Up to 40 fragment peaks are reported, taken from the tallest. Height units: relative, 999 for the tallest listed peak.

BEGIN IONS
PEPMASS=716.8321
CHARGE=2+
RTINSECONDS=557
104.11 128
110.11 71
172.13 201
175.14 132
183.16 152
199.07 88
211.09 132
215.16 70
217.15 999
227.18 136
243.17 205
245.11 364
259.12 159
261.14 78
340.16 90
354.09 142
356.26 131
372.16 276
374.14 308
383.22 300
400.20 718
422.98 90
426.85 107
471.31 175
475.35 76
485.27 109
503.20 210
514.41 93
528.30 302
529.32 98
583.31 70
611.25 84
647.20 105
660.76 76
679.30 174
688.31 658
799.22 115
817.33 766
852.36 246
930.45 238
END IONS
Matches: {"MLEELEC[+57.0215]GAPGAR": "99%"}
Modified residues: carbamidomethylation on C7
Chemical formula: C58H97N17O21S2
Calculated monoisotopic mass: 1431.6486 Da
Intensity explained: 66%
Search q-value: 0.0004
Order not fixed by the main ion series: M1-L2, P10-A12
Fragment ions:
217.15: a(2)
817.33: y(8)
400.20: y(4)
688.31: y(7)
245.11: b(2)
374.14: b(3)
528.30: y(6)
383.22: y(4)-NH3
930.45: y(9)
503.20: b(4)
471.31: y(5)
227.18: b(2)-H2O
175.14: y(1)
356.26: b(3)-H2O
485.27: b(4)-H2O
529.32: y(6) iso1
475.35: a(4)

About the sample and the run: Cleaved with trypsin. MS used: Orbitrap Fusion Lumos. Fragment m/z values are accurate only to about 0.5.